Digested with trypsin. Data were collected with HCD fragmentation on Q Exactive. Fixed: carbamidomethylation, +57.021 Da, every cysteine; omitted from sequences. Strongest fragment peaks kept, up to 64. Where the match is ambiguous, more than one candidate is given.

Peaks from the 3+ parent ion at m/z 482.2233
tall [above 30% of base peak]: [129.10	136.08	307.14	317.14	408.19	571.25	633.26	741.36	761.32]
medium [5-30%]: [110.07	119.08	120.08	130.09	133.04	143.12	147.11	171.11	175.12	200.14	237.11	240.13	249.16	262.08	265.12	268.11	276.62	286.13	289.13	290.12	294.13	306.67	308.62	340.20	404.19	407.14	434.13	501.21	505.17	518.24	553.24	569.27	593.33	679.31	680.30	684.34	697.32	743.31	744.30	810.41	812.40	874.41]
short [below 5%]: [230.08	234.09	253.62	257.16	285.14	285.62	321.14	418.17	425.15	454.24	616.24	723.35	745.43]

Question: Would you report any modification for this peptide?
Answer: Yes. Present: oxidation on M4.

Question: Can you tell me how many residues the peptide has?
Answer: 13 residues.

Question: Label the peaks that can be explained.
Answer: y1 at 147.11 | y2 at 307.14 | y3 at 408.19 | y4 at 571.25 | y4²⁺ at 286.13 | y5 at 684.34 | y6 at 741.36 | y7 at 812.40 | b2 at 200.14 | b3 at 257.16 | b4 at 404.19 | b5 at 518.24 | b6 at 633.26 | b6²⁺ at 317.14 | b8 at 761.32 | b9 at 874.41 | y1-H2O at 129.10 | y1-NH3 at 130.09 | y2-H2O at 289.13 | y2-NH3 at 290.12 | y4-H2O at 553.24 | y6-H2O at 723.35 | b3-NH3 at 240.13 | b3-H2O²⁺ at 120.08 | b4-CH4SO at 340.20 | b5-CH4SO at 454.24 | b5-NH3 at 501.21 | b6-CH4SO at 569.27 | b6-NH3 at 616.24 | b6-NH3²⁺ at 308.62 | b8-CH4SO at 697.32 | b8-H2O at 743.31 | b8-NH3 at 744.30 | b9-CH4SO at 810.41 | int GL-CO at 143.12 | int GL at 171.11 | int ND at 230.08 | int M[Oxidation]N-CO at 234.09 | int M[Oxidation]N at 262.08 | int YT at 265.12 | int YTC-H2O at 407.14 | int YTC at 425.15 | int GM[Oxidation]ND at 434.13 | immonium C(cam) at 133.04 | immonium Y at 136.08

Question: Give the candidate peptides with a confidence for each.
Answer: KAGM[Oxidation]NDAGLYTCK (almost certain, 99%)

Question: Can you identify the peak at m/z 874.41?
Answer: m/z 874.41 is identified as b9, representing the first 9 residues (KAGMNDAGL), charge 1+.

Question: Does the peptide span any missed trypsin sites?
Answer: Missed sites: 1, after K1.

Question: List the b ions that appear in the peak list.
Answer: b2, b3, b4, b5, b6, b8 and b9.